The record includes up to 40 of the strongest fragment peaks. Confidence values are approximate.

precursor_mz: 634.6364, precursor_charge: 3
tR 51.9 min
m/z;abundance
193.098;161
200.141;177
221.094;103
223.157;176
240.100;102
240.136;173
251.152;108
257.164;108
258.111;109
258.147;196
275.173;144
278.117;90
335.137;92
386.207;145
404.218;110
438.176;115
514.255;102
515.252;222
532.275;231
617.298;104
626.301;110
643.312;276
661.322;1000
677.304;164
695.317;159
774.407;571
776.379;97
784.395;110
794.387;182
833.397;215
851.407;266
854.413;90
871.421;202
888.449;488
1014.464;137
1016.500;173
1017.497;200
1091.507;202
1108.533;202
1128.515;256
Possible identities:
* EKLC[+58.0055]YVGYNIEQEQK 0.99
Mods: carboxymethylation on C4
Chemical formula: C83H128N20O29S
Calculated mass: 1900.8877 Da
Share of listed intensity explained: 82%
Bonds covered: 10 of 14
Annotated peaks: 661.322 y5; 774.407 y6; 888.449 y7; 643.312 y5-H2O; 851.407 b7; 1128.515 b9; 532.275 y4; 515.252 y4-NH3; 833.397 b7-H2O; 871.421 y7-NH3; 1108.533 y9; 1091.507 y9-NH3; 258.147 b2; 794.387 b6; 240.136 b2-H2O; 677.304 b5-H2O; 193.098 internal GY-CO; 695.317 b5; 386.207 y3-H2O; 275.173 y2; 1014.464 b8; 438.176 internal LC[+58.0055]Y; 404.218 y3; 258.111 b4-NH3^2; 257.164 y2-H2O; 221.094 internal GY; 776.379 b6-H2O; 335.137 internal GYN; 278.117 internal YN

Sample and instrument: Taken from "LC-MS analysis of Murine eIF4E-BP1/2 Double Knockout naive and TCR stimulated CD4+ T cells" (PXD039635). In terms of species, the sample is from Mus musculus. Recorded for this sample: material: CD4+ T cells. Protein digestion was performed with trypsin. The data come from Orbitrap Fusion.